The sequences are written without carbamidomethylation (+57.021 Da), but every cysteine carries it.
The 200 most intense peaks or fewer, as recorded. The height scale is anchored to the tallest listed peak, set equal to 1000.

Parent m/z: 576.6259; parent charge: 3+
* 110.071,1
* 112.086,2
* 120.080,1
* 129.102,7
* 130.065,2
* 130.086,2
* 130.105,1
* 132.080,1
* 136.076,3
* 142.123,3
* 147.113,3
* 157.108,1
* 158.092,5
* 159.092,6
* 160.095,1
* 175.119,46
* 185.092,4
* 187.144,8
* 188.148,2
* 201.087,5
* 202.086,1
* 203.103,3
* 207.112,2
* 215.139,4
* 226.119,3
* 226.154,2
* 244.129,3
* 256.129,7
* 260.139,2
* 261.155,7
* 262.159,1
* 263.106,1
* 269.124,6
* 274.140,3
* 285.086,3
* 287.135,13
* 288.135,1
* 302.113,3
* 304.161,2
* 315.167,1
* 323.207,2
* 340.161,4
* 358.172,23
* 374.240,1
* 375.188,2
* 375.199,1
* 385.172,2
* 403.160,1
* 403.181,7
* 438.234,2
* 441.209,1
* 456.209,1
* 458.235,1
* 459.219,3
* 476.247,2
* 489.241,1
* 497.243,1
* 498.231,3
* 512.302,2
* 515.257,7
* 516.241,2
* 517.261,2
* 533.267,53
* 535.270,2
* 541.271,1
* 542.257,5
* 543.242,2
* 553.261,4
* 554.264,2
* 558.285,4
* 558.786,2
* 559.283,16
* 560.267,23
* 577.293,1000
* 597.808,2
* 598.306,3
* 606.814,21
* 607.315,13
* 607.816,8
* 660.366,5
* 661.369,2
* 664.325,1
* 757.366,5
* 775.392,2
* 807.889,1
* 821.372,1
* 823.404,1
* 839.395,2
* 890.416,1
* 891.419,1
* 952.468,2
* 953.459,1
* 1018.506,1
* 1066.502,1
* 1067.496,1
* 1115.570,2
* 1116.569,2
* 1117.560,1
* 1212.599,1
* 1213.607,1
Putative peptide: ITWDPPKDN(deam)GGATINK
Assignment confidence: 0.99
Cleavages seen: 12 of 15 | Protein: Fibronectin type-III domain-containing protein 3A (FNDC3A, Q9Y2H6) | Location: 583-598 | Protein's organism: Homo sapiens | Neutral mass: 1726.856 Da | Stretches of unproven order: G10-T13
Peak identities: y1-H2O at 129.102; y1-NH3 at 130.086; y1-H2O M+1 at 130.105; y1 at 147.113; imm(W) at 159.092; imm(W) M+1 at 160.095; a2 at 187.144; a2 M+1 at 188.148; b2 at 215.139; y2-NH3 at 244.129; y2 at 261.155; y2 M+1 at 262.159; int. GGAT at 287.135; int. GGAT M+1 at 288.135; int. PPK at 323.207; y3 at 374.240; int. TWD at 403.160; int. DPPK at 438.234; int. PKDN(deam) at 456.209; b4-H2O at 498.231; b4 at 516.241; int. PPKDN(deam) at 553.261; int. PPKDN(deam) M+1 at 554.264; y11(2+) at 558.285; y11(2+) M+1 at 558.786; y12-H2O(2+) at 597.808; y12-NH3(2+) at 598.306; y12(2+) at 606.814; y12(2+) M+1 at 607.315; y12(2+) M+2 at 607.816; y7 at 660.366; y7 M+1 at 661.369; y13(2+) at 664.325; y14(2+) at 757.366; y8 at 775.392; y15(2+) at 807.889; y9 at 890.416; y9 M+1 at 891.419; b8 at 953.459; y10 at 1018.506; y11 at 1115.570; y11 M+1 at 1116.569; y12 at 1212.599; y12 M+1 at 1213.607

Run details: The sample originates from Homo sapiens. Recorded for this sample: clinical group: histologically normal; time: adult; material: ovary; extract: basic reversed-phase peptide fractionation; method: basic reversed-phase fractionation, LTQ Orbitrap Elite; fraction: 07. The proteins were cleaved with trypsin. Ions fragmented via HCD.